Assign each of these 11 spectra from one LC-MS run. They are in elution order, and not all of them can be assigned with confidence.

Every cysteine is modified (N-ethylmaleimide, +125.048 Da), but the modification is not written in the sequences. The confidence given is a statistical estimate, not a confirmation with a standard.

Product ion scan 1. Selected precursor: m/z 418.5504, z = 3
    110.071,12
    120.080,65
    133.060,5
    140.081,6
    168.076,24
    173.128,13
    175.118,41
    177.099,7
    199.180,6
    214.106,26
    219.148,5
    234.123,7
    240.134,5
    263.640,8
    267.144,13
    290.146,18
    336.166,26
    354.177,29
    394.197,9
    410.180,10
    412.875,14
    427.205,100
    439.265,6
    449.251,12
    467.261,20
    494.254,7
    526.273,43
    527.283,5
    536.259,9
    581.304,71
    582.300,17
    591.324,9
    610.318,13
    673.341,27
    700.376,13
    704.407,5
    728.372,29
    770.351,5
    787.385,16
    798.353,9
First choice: QGVS(-h2o)INFVHDR [35%]
Explained peaks: H immonium 110.071, F immonium 120.080, b2-H2O 168.076, y1 175.118, y3 2+ 214.106, y4 2+ 263.640, b3-H2O 267.144, y2 290.146, b4-H2O 336.166, b4 354.177, y6 2+ 394.197, y3-NH3 410.180, precursor-NH3 3+ 412.875, y3 427.205, a5 439.265, b5-H2O 449.251, b5 467.261, y4 526.273, b6 581.304, y5 673.341, a7 700.376, b7 728.372, y6-NH3 770.351, y6 787.385

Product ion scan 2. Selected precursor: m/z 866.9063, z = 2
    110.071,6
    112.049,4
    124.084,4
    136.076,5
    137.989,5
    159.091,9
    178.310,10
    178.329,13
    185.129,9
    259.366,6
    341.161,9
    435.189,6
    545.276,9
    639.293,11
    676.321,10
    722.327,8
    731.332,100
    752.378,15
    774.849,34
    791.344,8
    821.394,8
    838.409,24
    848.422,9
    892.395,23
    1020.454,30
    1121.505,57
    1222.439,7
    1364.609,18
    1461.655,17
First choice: AISPGWTQTDMGNAGAR [99%]
Molecular formula: C72H113N23O25S
Precursor mass error: -1.0 ppm
Cleavage: one end was not made by the enzyme
Explained peaks: W immonium 159.091, b2 185.129, internal-PGW 341.161, y6 545.276, y7 676.321, y14-H2O 2+ 722.327, y14 2+ 731.332, y15 2+ 774.849, y8 791.344, y9 892.395, y10 1020.454, y11 1121.505, y13 1364.609, y14 1461.655

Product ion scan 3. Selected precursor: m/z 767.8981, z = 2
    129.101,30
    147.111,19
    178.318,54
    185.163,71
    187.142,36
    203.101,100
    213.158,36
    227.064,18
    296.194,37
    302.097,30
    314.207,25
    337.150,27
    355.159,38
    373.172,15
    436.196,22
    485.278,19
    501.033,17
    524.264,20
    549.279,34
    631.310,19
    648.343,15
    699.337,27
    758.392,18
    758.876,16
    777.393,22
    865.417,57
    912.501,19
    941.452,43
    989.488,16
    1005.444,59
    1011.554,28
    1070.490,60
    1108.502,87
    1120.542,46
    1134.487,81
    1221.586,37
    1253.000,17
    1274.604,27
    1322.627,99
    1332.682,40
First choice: VITINEPHPYPAPS [90%]
Molecular formula: C71H107N17O21
Precursor mass error: -0.7 ppm
Cleavage: one end was not made by the enzyme
Explained peaks: a2 185.163, y2 203.101, b2 213.158, b3-H2O 296.194, b3 314.207, y6 631.310, y8 865.417, y10 1108.502, y11 1221.586, y12 1322.627, b12 1332.682

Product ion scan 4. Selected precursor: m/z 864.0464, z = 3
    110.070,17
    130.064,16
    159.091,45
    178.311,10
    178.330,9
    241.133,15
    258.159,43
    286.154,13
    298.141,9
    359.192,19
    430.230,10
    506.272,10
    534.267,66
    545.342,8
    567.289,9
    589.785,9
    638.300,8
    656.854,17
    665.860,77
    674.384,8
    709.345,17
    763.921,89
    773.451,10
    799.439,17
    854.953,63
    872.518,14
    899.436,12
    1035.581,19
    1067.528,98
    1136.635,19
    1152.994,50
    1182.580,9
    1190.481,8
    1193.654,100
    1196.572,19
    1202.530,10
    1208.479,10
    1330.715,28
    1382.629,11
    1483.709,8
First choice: WVGYNEEDNTWEPAANFHAPDK [90%]
Molecular formula: C117H156N30O38
Precursor mass error: -0.9 ppm
Cleavage: one end was not made by the enzyme
Explained peaks: H immonium 110.070, W immonium 159.091, a2 258.159, b2 286.154, internal-EPA 298.141, y3 359.192, y4 430.230, y10 2+ 534.267, y5 567.289, y11-H2O 2+ 589.785, internal-PAANFH 638.300, y8 899.436, y10 1067.528, y20 2+ 1152.994, b10-H2O 1190.481, y11 1196.572, y21 2+ 1202.530, b10 1208.479, y13 1483.709

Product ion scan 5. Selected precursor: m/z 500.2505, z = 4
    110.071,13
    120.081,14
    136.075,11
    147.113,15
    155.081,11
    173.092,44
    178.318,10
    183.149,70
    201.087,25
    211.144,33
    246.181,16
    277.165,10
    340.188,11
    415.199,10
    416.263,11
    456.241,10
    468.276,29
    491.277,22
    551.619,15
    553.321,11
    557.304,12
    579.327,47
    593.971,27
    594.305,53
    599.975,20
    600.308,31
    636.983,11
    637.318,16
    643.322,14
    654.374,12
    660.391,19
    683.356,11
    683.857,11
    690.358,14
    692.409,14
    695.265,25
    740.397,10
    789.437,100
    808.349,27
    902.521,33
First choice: AEEW(kyn)IDHLAAGFTHLQR [40%]
Explained peaks: H immonium 110.071, F immonium 120.081, a2 173.092, b2 201.087, y4 2+ 277.165, y3 416.263, y8-H2O 2+ 456.241, y4 553.321, y15 3+ 599.975, y15 3+ M+1 600.308, y5 654.374, y12 2+ 683.356, y12 2+ M+1 683.857

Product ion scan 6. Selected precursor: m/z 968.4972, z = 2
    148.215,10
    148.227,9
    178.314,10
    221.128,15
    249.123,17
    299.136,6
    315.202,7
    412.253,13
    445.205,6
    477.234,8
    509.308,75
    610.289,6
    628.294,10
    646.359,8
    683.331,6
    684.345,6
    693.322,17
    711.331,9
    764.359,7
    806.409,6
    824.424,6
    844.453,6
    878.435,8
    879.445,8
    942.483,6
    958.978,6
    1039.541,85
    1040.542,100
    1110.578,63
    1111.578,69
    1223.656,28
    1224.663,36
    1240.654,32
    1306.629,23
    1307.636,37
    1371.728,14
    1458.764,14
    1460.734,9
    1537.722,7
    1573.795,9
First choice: TFLDSFIAPSTSSAPPPAK at M+2 [99%]
Molecular formula: C89H136N20O28
Explained peaks: a2 221.128, b2 249.123, y3 315.202, y4 412.253, b4 477.234, y5 509.308, b6-H2O 693.322, b6 711.331, b7-H2O 806.409, b7 824.424, y10 942.483, precursor-NH3 2+ 958.978, y11 1039.541, y11 M+1 1040.542, y12 1110.578, y12 M+1 1111.578, y13 1223.656, y13 M+1 1224.663

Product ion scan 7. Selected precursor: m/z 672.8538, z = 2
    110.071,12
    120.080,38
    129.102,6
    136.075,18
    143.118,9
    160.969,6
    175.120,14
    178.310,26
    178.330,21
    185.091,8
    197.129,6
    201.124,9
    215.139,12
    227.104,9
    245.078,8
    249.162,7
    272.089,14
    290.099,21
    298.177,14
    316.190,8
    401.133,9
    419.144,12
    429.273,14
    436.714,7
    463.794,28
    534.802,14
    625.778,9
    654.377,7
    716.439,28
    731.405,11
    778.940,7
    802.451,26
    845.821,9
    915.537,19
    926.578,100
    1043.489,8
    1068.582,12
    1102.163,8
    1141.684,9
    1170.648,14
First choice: SSDEPLSLDLLR [85%]
Molecular formula: C57H97N15O22
Precursor mass error: -0.2 ppm
Cleavage: one end was not made by the enzyme
Explained peaks: y1 175.120, b3-H2O 272.089, b3 290.099, internal-PLS 298.177, b4-H2O 401.133, b4 419.144, y8 2+ 463.794, y6 716.439, y8 926.578, y10 1170.648

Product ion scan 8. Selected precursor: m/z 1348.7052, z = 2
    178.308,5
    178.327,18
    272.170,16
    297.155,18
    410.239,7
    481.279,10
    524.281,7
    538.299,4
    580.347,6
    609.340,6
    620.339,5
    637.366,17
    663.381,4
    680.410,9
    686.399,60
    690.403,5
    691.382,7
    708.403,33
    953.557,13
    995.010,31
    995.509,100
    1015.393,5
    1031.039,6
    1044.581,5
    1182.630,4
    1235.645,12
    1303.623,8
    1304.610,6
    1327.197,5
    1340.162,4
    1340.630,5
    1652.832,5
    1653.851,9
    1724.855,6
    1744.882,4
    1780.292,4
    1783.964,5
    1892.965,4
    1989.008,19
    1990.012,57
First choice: VGAPAQLAPPAAGGGGGWGGNPAVPAFVPR [60%]
Explained peaks: y2 272.170, internal-PAQ 297.155, internal-PAQL 410.239, internal-PAQLA 481.279, b6 524.281, b7-NH3 620.339, b7 637.366, a8 680.410, y6 686.399, b8-NH3 691.382, b8 708.403, y9 953.557, y22 2+ 995.010, b12 1044.581, y18 1652.832, y22 1989.008

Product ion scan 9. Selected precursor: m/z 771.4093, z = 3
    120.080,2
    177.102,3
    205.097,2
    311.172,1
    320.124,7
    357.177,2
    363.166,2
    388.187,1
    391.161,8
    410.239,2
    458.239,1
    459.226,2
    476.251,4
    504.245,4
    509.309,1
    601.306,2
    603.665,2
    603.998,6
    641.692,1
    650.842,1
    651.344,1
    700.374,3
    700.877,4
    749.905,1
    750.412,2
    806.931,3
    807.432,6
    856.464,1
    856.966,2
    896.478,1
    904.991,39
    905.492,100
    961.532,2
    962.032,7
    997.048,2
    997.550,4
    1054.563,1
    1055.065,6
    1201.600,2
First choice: GFDALPVNVVVPQTFNERPGR [90%]
Molecular formula: C104H162N30O30
Precursor mass error: -0.5 ppm
Cleavage: one end was not made by the enzyme
Explained peaks: F immonium 120.080, a2 177.102, b2 205.097, internal-PVN 311.172, b3 320.124, a4 363.166, b4 391.161, internal-PVNV 410.239, a5 476.251, b5 504.245, internal-PVNVV 509.309, y11 2+ 650.842, y11 2+ M+1 651.344, y13 2+ 749.905, y13 2+ M+1 750.412, y14 2+ 806.931, y14 2+ M+1 807.432, y15 2+ 856.464, y15 2+ M+1 856.966, y16-NH3 2+ 896.478, y16 2+ 904.991, y17 2+ 961.532, y18 2+ 997.048, y19 2+ 1054.563, y10 1201.600

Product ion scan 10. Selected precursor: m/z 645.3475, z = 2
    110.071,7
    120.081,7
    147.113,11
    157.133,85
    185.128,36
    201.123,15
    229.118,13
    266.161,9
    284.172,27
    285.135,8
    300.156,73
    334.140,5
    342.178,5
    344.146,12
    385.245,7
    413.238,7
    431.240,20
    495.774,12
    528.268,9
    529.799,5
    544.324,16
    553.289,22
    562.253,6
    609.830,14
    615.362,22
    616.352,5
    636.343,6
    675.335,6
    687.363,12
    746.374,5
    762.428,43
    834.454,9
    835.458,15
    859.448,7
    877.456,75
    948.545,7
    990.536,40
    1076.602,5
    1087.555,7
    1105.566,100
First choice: ALDLDFALFHK [99%]
Molecular formula: C62H92N14O16
Precursor mass error: -0.9 ppm
Cleavage: one end was not made by the enzyme
Explained peaks: H immonium 110.071, F immonium 120.081, y1 147.113, a2 157.133, b2 185.128, internal-LD-CO 201.123, internal-LD 229.118, y2-H2O 266.161, y2 284.172, internal-FH 285.135, b3 300.156, internal-DFA 334.140, internal-DLD 344.146, a4 385.245, b4 413.238, y3 431.240, y8 2+ 495.774, b5 528.268, y4 544.324, y9 2+ 553.289, y10 2+ 609.830, y5 615.362, precursor-H2O 2+ 636.343, b6 675.335, b7 746.374, y6 762.428, b8 859.448, y7 877.456, y8 990.536, y9-H2O 1087.555, y9 1105.566

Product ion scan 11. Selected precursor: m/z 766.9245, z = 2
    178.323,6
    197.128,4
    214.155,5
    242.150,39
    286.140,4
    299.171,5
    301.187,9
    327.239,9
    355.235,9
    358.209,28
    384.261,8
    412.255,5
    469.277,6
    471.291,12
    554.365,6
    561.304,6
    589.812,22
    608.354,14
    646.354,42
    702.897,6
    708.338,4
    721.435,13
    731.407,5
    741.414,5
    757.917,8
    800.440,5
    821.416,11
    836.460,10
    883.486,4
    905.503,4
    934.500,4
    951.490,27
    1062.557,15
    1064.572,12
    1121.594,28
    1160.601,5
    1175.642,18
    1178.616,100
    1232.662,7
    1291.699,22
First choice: AGILGGLDDIHIGPGK [99%]
Molecular formula: C68H113N19O21
Precursor mass error: -0.9 ppm
Cleavage: one end was not made by the enzyme
Explained peaks: a3 214.155, b3 242.150, internal-GLD 286.140, y3 301.187, a4 327.239, b4 355.235, y4 358.209, a5 384.261, b5 412.255, b6 469.277, y5 471.291, y11 2+ 561.304, y12 2+ 589.812, y6 608.354, y13 2+ 646.354, y14 2+ 702.897, y7 721.435, y15 2+ 731.407, precursor-H2O 2+ 757.917, y8 836.460, y9 951.490, b11 1062.557, y10 1064.572, y11 1121.594, y12-H2O 1160.601, b12 1175.642, y12 1178.616, b13 1232.662, y13 1291.699

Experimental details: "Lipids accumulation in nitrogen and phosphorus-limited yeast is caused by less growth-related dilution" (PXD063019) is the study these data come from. Species listed for the study: Yarrowia lipolytica and Rhodotorula toruloides. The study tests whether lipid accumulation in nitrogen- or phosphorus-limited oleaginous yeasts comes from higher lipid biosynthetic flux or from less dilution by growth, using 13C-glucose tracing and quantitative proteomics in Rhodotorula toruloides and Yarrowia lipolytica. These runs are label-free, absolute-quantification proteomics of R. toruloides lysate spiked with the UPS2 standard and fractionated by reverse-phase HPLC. The sample: strain: IFO0880; material: cells; method: label-free data-dependent acquisition, Orbitrap Fusion Lumos. Digest: trypsin. Precursor fragmentation: HCD.